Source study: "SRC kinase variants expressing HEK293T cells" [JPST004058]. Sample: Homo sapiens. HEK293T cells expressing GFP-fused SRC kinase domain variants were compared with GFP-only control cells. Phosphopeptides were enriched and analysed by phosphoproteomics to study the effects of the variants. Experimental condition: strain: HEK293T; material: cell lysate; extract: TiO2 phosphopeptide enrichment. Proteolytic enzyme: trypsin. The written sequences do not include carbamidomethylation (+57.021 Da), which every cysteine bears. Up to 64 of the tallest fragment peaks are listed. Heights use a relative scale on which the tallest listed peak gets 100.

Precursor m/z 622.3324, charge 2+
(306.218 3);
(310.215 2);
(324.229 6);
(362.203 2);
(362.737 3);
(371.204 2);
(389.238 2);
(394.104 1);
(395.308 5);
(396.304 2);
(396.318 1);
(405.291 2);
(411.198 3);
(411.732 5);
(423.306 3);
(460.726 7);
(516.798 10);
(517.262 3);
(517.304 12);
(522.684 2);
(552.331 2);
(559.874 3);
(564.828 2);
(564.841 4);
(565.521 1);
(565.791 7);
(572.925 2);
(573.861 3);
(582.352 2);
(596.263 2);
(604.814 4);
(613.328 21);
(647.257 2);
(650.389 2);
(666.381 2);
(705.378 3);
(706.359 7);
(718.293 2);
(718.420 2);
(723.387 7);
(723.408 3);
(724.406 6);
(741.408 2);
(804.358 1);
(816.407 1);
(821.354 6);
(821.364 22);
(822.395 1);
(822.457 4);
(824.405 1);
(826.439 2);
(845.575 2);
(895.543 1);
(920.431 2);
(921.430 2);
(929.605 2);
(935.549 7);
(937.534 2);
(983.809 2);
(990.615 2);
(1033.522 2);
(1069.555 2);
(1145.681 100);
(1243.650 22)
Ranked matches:
1. LPLVPES[Phospho]PRR, confident, 99%
Modified residues: phosphorylation on S7 | Theoretical neutral mass: 1242.6486 Da | Precursor error: +1.3 ppm | Intensity explained: 37% | Bonds covered: 5 of 9 | Protein match: Zinc finger C3HC-type protein 1 (ZC3HC1, Q86WB0) | Position in protein: 315-324 | Organism: Homo sapiens | Stretches of unproven order: P5-R9
Peak identities: 306.22 is b3-H2O; 310.22 is internal PLV; 324.23 is b3; 362.20 is y6-H3PO4(2+); 394.10 is internal PES[Phospho]; 405.29 is b4-H2O; 411.73 is y7-H3PO4(2+); 460.73 is y7(2+); 516.80 is y9-H3PO4(2+); 517.26 is y8(2+); 517.30 is y9-H3PO4(2+) M+1; 565.79 is y9(2+); 613.33 is prec-H2O(2+); 647.26 is internal PES[Phospho]PR; 718.42 is b7-H3PO4; 723.39 is y6-H3PO4; 821.36 is y6; 822.46 is y7-H3PO4; 920.43 is y7; 935.55 is y8-H3PO4; 1033.52 is y8; 1069.56 is b9